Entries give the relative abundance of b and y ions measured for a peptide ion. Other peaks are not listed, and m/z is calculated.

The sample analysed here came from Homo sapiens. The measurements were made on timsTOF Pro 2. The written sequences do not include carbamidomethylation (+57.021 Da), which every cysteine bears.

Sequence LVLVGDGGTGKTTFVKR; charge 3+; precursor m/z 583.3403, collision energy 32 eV
213.1598 | 53% b2; 326.2438 | 7% b3;
440.2742 | 51% y7++; 468.7849 | 22% y8++;
519.3087 | 45% y9++; 547.8195 | 33% y10++;
549.3508 | 28% y4; 576.3302 | 46% y11++;
633.8437 | 26% y12++; 650.3984 | 22% y5;
662.3544 | 100% y13++; 711.8886 | 66% y14++;
751.4461 | 21% y6; 768.4307 | 64% y15++;
817.9648 | 33% y16++; 879.5411 | 7% y7;
936.5625 | 13% y8; 1037.6102 | 18% y9;
1094.6317 | 6% y10; 1151.6531 | 38% y11;
1266.6801 | 7% y12; 1323.7015 | 6% y13

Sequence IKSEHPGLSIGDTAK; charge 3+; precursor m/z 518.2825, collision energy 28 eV
475.2587 | 34% b9++; 491.2460 | 47% y5;
548.2933 | 100% y11++; 604.3301 | 16% y6;
656.3306 | 64% y13++; 691.3621 | 16% y7;
692.3726 | 17% b6; 720.3781 | 61% y14++;
862.4781 | 20% b8; 958.5204 | 23% y10

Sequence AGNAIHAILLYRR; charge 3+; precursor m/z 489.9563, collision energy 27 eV
243.1088 | 53% b3; 314.1459 | 69% b4;
431.2507 | 48% b9++; 452.7900 | 100% y7++;
494.2834 | 77% y3; 521.3195 | 97% y8++;
564.2889 | 36% b6; 577.8615 | 100% y9++;
607.3674 | 16% y4; 613.3800 | 73% y10++;
670.4015 | 75% y11++; 698.9122 | 70% y12++;
1041.6316 | 38% y8

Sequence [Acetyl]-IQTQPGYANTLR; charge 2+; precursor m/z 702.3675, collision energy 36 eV
288.2030 | 7% y2; 503.2936 | 29% y4;
513.2667 | 22% b4; 574.3307 | 39% y5;
737.3940 | 16% y6; 794.4155 | 33% y7;
891.4683 | 100% y8; 1019.5269 | 34% y9;
1120.5746 | 17% y10; 1248.6332 | 17% y11

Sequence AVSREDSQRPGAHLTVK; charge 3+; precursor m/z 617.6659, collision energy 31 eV
246.1812 | 39% y2; 347.2289 | 21% y3;
411.7452 | 52% y8++; 414.2459 | 18% b4;
460.3130 | 68% y4; 489.7958 | 31% y9++;
515.2573 | 49% b9++; 597.3411 | 100% y11++;
597.3719 | 29% y5; 627.8129 | 33% b12++;
658.3155 | 63% b6; 696.3423 | 71% b13++;
719.3759 | 18% y13++; 752.8844 | 28% b14++;
803.4083 | 34% b15++; 822.4832 | 44% y8;
852.9424 | 52% b16++; 873.4061 | 22% b8

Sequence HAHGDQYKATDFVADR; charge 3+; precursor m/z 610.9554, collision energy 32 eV
361.1830 | 50% y3; 504.7359 | 52% b9++;
511.7669 | 48% y9++; 555.2598 | 37% b10++;
607.3198 | 43% y5; 612.7733 | 100% b11++;
646.2692 | 68% b6; 686.3074 | 77% b12++;
722.3468 | 78% y6; 811.8815 | 85% y14++;
847.4001 | 83% y15++; 894.4316 | 38% y8

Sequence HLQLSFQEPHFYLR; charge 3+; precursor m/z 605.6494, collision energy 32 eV
368.2005 | 54% y5++; 379.2088 | 32% b3;
416.7269 | 77% y6++; 451.2664 | 100% y3;
545.2775 | 48% y8++; 579.3250 | 41% b5;
598.3348 | 80% y4; 609.3067 | 11% b10++;
618.8116 | 25% y9++; 682.8409 | 51% b11++;
726.3933 | 14% b6; 832.4464 | 72% y6;
961.4890 | 55% y7; 983.4945 | 13% b8;
1236.6160 | 51% y9; 1323.6481 | 24% y10;
1436.7321 | 24% y11

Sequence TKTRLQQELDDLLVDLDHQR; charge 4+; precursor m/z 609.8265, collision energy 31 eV
334.6774 | 13% y5++; 392.1908 | 26% y6++;
440.2365 | 30% y3; 487.2987 | 29% b4;
493.2749 | 18% b8++; 498.2671 | 42% y8++;
549.8170 | 11% b9++; 555.2634 | 52% y4;
664.8439 | 44% b11++; 668.3475 | 54% y5;
721.3859 | 54% b12++; 728.4413 | 46% b6;
783.3744 | 100% y6; 856.4999 | 51% b7;
882.4428 | 32% y7; 1098.6266 | 13% b9;
1108.6110 | 12% y9; 1213.6536 | 12% b10

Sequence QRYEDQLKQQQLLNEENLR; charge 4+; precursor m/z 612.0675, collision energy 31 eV
266.1479 | 26% y4++; 285.1670 | 28% b2;
288.2030 | 30% y2; 402.2459 | 36% y3;
448.2303 | 9% b3; 467.2249 | 15% b7++;
531.2885 | 30% y4; 577.2729 | 11% b4;
595.3016 | 33% b9++; 659.3309 | 46% b10++;
660.3311 | 40% y5; 692.2998 | 8% b5;
723.3602 | 15% b11++; 774.3741 | 100% y6;
779.9023 | 48% b12++; 813.4521 | 7% y13++;
820.3584 | 41% b6; 887.4581 | 9% y7;
893.4658 | 15% b14++; 933.4424 | 32% b7;
1000.5422 | 33% y8; 1061.5375 | 25% b8;
1317.6545 | 7% b10

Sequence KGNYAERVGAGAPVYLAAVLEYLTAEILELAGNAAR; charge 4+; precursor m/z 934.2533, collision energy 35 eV
246.1561 | 15% y2; 317.1932 | 34% y3;
431.2361 | 66% y4; 488.2540 | 100% b9++;
488.2576 | 83% y5; 559.2947 | 89% y6;
587.8018 | 44% b12++; 663.3097 | 47% b6;
672.3787 | 51% y7; 685.8624 | 28% b14++;
767.3940 | 15% b15++; 801.4213 | 34% y8;
823.9361 | 20% b16++; 894.9732 | 30% b18++;
914.5054 | 22% y9; 944.5074 | 8% b19++;
1027.5895 | 24% y10; 1065.5708 | 36% b21++;
1147.1024 | 21% b22++; 1156.6321 | 62% y11;
1203.6444 | 17% b23++; 1227.6692 | 26% y12;
1254.1683 | 7% b24++; 1280.7047 | 7% y24++;
1289.6869 | 32% b25++; 1328.7168 | 8% y13;
1354.2081 | 18% b26++; 1410.7501 | 8% b27++;
1458.2975 | 24% y29++; 1467.2922 | 7% b28++;
1531.8135 | 27% b29++; 1588.3555 | 20% b30++;
1604.8643 | 22% y15

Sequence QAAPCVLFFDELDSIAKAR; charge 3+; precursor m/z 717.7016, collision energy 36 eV
200.1030 | 30% b2; 271.1401 | 78% b3;
323.2057 | 53% y6++; 368.1928 | 62% b4;
374.2510 | 86% y3; 380.7192 | 34% y7++;
437.2613 | 32% y8++; 445.2881 | 100% y4;
501.7826 | 32% y9++; 528.2235 | 30% b5;
558.3722 | 49% y5; 559.2960 | 57% y10++;
627.2919 | 44% b6; 632.8303 | 97% y11++;
645.4042 | 67% y6; 706.3644 | 39% y12++;
740.3760 | 13% b7; 760.4312 | 54% y7;
762.9065 | 51% y13++; 873.5153 | 33% y8;
940.9824 | 14% y16++; 976.5009 | 32% y17++;
1002.5579 | 33% y9; 1117.5848 | 14% y10;
1264.6532 | 63% y11; 1411.7216 | 13% y12;
1524.8057 | 52% y13; 1623.8740 | 14% y14